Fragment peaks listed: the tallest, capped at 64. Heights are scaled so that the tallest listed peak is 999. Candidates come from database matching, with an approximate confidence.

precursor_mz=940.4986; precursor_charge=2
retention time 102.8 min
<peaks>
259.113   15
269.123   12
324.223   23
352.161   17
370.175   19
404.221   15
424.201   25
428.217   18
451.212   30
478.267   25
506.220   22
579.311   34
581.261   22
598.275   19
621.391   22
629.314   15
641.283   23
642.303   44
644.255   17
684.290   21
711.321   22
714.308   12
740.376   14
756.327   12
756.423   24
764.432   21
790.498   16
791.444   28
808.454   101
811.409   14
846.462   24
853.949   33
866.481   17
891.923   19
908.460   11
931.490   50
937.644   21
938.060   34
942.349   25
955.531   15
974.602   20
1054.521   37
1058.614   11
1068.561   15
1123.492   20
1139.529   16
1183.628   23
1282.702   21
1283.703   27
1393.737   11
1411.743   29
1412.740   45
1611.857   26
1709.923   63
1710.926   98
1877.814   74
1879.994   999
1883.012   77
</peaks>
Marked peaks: 808.454 -> y(7) | 931.490 -> p-H2O²⁺ | 1412.740 -> y(12)+i | 1054.521 -> b(10)-H2O | 1411.743 -> y(12) | 791.444 -> y(7)-NH3 | 1283.703 -> y(11)+i | 1611.857 -> y(14) | 478.267 -> y(8)²⁺ | 846.462 -> y(15)-NH3²⁺ | 1183.628 -> y(10) | 581.261 -> b(6)-NH3 | 1282.702 -> y(11) | 370.175 -> b(4) | 598.275 -> b(6) | 352.161 -> b(4)-H2O | 955.531 -> y(8) | 269.123 -> b(3) | 1393.737 -> y(12)-H2O
Sequence: GNPTVEVDLFTSKGLFR (0.90)
PTMs: none | Theoretical neutral mass: 1878.9840 Da | Mass error: -0.7 ppm | Matched intensity: 21% | Bonds covered: 7 of 16 | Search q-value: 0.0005 | Protein: Alpha-enolase (ENO1, P06733) | Organism: Homo sapiens | Precursor neutral mass: 1878.983 Da | Order not fixed by the main ion series: G1-P3, D8-L9, T11-R17

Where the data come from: The sample was taken from Homo sapiens. Sample details: material: esophageal biopsy. Enzyme: trypsin. Note that the instrument was timsTOF Pro 2.